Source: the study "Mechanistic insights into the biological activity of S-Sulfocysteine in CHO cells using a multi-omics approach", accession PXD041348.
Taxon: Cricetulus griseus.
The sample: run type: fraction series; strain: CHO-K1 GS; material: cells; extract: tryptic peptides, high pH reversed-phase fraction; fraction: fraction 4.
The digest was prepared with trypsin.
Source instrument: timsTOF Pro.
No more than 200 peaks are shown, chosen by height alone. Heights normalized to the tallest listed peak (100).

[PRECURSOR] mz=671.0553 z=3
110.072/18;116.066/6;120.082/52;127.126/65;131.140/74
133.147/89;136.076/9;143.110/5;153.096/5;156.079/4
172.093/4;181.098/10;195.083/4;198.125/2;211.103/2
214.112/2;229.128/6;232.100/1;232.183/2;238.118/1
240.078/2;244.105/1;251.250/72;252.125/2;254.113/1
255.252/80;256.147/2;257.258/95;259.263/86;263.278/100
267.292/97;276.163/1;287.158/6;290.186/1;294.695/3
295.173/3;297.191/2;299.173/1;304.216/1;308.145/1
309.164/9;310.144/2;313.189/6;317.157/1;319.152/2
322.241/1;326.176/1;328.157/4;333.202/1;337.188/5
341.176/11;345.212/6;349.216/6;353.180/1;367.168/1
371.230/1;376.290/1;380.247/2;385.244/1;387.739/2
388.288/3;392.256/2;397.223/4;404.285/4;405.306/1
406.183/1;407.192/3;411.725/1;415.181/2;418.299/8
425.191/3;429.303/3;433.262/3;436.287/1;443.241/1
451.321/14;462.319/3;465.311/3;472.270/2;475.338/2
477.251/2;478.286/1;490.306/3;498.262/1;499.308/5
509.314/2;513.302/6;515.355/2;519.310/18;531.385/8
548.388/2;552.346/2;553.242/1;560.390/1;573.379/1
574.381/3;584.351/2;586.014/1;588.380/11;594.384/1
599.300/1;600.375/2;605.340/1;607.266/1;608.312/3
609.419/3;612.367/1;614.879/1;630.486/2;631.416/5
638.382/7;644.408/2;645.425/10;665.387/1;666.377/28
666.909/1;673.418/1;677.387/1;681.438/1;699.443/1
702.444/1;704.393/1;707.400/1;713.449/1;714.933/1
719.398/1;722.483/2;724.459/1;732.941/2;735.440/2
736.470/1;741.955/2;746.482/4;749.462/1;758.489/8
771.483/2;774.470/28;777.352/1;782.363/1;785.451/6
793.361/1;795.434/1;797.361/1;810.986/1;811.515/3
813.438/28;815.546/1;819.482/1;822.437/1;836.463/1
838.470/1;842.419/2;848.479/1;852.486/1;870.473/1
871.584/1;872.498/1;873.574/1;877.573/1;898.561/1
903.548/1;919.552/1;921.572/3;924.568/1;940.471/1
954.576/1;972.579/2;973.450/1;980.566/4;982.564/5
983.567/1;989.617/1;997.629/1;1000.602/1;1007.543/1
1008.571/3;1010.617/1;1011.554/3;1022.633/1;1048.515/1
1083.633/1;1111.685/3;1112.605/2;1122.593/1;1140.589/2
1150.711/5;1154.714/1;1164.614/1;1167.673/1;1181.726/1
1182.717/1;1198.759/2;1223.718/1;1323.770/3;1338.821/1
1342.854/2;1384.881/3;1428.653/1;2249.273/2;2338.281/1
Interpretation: (tmtpro)-VDFFPTEIGLHK(tmtpro)
Est. probability: 0.99
Molecular formula: C83[13C]14H149N17[15N]4O24; Calculated monoisotopic mass: 2010.1435 Da; Mass error: +0.3 ppm; Matched intensity: 32%; Cleavages seen: 9 of 11; From protein: Protein-glutamine gamma-glutamyltransferase 2 (Tgm2, G3GXZ0); Residues: 651-662; Neutral mass: 2010.144 Da
Annotated peaks: imm H 110.072, imm F 120.082, reporter ion 127.126, reporter ion 131.140, reporter ion 133.147, y2(2+) 294.695, y4-NH3(2+) 371.230, a1 376.290, b1 404.285, y5(2+) 436.287, y1 451.321, b2 519.310, y2 588.380, a3 638.382, prec-NH3(3+) 665.387, b3 666.377, y4 758.489, a4 785.451, b4-H2O 795.434, b4 813.438, y5 871.584, y6 1000.602, b6 1011.554, y7-H2O 1083.633, b7-H2O 1122.593, b7 1140.589